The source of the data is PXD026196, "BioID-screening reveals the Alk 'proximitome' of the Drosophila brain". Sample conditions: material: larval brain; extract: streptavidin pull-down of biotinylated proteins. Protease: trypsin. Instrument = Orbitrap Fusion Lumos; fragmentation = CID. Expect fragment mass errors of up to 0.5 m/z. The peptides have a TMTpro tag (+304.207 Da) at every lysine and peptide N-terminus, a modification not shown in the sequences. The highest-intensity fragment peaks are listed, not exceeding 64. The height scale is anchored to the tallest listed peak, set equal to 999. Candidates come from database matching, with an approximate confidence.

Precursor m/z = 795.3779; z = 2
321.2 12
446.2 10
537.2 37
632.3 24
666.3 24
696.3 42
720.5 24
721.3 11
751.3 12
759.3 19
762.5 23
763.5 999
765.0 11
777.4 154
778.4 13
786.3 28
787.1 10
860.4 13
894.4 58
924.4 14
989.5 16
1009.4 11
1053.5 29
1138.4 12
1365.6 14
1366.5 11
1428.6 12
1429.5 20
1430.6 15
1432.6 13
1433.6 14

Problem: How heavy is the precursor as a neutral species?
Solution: The expression (m/z − 1.00728) × 2 evaluates to 1588.741 Da.

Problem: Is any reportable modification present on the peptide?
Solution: Yep: oxidation on M1.

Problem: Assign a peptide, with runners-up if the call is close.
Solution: M(+15.99)EDVEESFQR (99%)

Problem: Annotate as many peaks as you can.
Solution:
mz,ion
537.2,y4
666.3,y5
696.3,b3
777.4,b4-H2O or y6-H2O
786.3,precursor-H2O^2
894.4,y7
924.4,b5
1053.5,b6

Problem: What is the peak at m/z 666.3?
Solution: m/z 666.3 is assigned as y5, that is, the last 5 residues (ESFQR), charge 1+.

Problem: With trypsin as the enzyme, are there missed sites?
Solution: It has none.

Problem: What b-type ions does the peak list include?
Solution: b3, b5 and b6.